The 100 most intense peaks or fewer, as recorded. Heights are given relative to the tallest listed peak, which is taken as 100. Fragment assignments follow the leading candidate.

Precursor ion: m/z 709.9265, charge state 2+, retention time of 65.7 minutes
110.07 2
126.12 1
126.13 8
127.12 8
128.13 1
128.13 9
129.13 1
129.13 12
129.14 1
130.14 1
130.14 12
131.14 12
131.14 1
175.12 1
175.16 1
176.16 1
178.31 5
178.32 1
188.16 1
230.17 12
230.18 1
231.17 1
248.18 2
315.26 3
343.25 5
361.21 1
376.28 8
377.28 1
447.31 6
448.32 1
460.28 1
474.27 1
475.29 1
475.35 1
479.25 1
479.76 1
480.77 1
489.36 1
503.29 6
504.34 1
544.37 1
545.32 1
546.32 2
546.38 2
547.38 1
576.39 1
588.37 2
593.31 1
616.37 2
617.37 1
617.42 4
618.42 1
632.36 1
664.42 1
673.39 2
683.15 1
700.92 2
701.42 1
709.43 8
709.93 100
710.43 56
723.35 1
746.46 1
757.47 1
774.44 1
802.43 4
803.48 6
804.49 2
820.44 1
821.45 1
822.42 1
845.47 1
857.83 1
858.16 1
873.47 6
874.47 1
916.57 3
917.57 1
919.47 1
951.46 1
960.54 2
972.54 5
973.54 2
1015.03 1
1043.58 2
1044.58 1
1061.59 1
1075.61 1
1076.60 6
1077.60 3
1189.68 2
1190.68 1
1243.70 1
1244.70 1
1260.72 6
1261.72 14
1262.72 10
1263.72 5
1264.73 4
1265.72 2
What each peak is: 126.12 (reporter ion); 126.13 (reporter ion); 127.12 (reporter ion); 128.13 (reporter ion); 128.13 (reporter ion); 129.13 (reporter ion); 129.13 (reporter ion); 129.14 (reporter ion); 130.14 (reporter ion); 130.14 (reporter ion); 131.14 (reporter ion); 131.14 (reporter ion); 230.17 (intact tag); 231.17 (intact tag+i); 315.26 (a1); 343.25 (b1); 376.28 (y1); 377.28 (y1+i); 447.31 (y2); 448.32 (y2+i); 475.29 (a2); 503.29 (b2); 546.38 (y3); 547.38 (y3+i); 588.37 (a3); 616.37 (b3); 617.37 (b3+i); 617.42 (y4); 618.42 (y4+i); 673.39 (b4); 700.92 (prec-H2O^2); 701.42 (prec-H2O^2+i); 709.93 (prec^2); 710.43 (prec^2+i); 746.46 (y5); 774.44 (a5); 802.43 (b5); 803.48 (y6); 804.49 (y6+i); 845.47 (a6); 873.47 (b6); 874.47 (b6+i); 916.57 (y7); 917.57 (y7+i); 972.54 (b7); 973.54 (b7+i); 1043.58 (b8); 1044.58 (b8+i); 1076.60 (y8); 1077.60 (y8+i)
Matches:
* (+229.16)-LC(+57.02)LGEAVAK(+229.16) (almost certain)
PTMs: a TMT 6/10/11-plex tag on the N-terminus, carbamidomethylation on C2 and a TMT 6/10/11-plex tag on K9
Explained intensity: 79%
Bonds covered: 8 of 8
Measured neutral mass: 1417.838 Da

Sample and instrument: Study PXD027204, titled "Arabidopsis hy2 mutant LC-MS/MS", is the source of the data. Biological source: Arabidopsis thaliana. Seedlings lysed in urea/SDS buffer, FASP digestion, TMT6 labelling, offline pre-fractionation on Ultimate 3000, nano-LC-MS/MS on Orbitrap Fusion Lumos with EASY-nLC; Proteome Discoverer 2.1 and Scaffold Q+. Sample details: strain: Col-4; material: seedlings; genotype: wild type; medium: half-strength Murashige and Skoog, 1% sucrose, agar; fraction: 5. Proteins were subjected to digestion with trypsin. The mass spectrometer used was Orbitrap Fusion Lumos, with HCD as the fragmentation method.